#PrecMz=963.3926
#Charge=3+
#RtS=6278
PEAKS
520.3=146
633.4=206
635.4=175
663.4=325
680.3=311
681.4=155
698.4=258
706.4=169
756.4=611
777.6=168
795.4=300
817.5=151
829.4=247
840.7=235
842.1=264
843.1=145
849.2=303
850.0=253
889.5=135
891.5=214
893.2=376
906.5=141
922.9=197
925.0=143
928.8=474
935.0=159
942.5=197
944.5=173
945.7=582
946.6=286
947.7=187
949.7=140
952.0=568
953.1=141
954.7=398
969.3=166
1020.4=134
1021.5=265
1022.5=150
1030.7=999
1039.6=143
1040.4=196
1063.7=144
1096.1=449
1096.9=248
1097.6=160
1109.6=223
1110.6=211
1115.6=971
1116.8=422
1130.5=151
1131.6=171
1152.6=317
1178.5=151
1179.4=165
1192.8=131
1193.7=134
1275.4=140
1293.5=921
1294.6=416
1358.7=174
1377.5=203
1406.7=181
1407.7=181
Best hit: LSQQQLMDC[Carbamidomethyl]SWGEGNNAC[Propionamide]DGGEDFR (probable, 90%)
PTMs: carbamidomethylation on C9 and propionamide on C18 | Share of listed intensity explained: 32% | Neutral mass: 2887.156 Da
Identified fragments:
ion	m/z
y12^2+	663.4
y6	680.3
y6 isotope	681.4
b6	698.4
y14^2+	756.4
y7	795.4
b7	829.4
y15^2+	849.2
y16^2+	893.2
b16^2+	925.0
b8	944.5
y8	969.3
y18^2+	1030.7
y9	1040.4
y19^2+	1096.1
y20^2+	1152.6
b11	1377.5

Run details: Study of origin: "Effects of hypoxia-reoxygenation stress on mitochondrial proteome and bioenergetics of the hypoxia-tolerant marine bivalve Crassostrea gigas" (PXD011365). In terms of species, the sample is from Magallana gigas. The proteins underwent trypsin digestion. Tandem mass spectra were obtained by CID. Fragment masses are of low resolution, good to about 0.5 m/z.